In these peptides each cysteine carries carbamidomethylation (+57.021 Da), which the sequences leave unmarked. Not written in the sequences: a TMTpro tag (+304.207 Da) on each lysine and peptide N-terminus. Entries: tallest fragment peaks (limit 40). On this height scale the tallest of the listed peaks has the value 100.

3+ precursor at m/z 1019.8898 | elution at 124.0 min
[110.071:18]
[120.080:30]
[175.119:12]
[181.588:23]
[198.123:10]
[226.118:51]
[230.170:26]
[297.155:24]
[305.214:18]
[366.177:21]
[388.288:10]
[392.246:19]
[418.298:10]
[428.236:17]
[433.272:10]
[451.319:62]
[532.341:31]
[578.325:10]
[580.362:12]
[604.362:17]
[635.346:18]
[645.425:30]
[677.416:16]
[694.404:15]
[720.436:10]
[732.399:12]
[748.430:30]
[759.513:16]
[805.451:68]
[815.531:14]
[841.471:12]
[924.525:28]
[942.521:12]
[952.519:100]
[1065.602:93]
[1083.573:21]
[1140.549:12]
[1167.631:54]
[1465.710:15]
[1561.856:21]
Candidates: {"SWGLGFLPQASIDLTPQTFNEK": "99%"}
PTMs: only the fixed ones | Molecular formula: C129[13C]14H219N29[15N]4O40 | Error: +0.2 ppm | Explained intensity: 68% | Bonds covered: 14 of 21 | Organism: Mus musculus | Residues whose order the peaks leave open: P8-I12, D13-T15, P16-Q17
Ions assigned:
  952.519 b6
  1065.602 b7
  805.451 b5
  451.319 y1
  1167.631 y7
  226.118 PQ internal
  120.080 imm F
  748.430 b4
  924.525 a6
  297.155 PQA internal
  1561.856 b12
  392.246 b1
  305.214 tag ion
  635.346 b3
  694.404 y3
  942.521 y5
  841.471 y4
  580.362 y2
  198.123 PQ-CO internal
  720.436 a4
  578.325 b2

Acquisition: The sample was taken from Mus musculus. Sample details: material: chondrocytes; extract: total protein (unenriched); fraction: 06. Proteins were cut into peptides with trypsin. Data were collected on Orbitrap Fusion Lumos.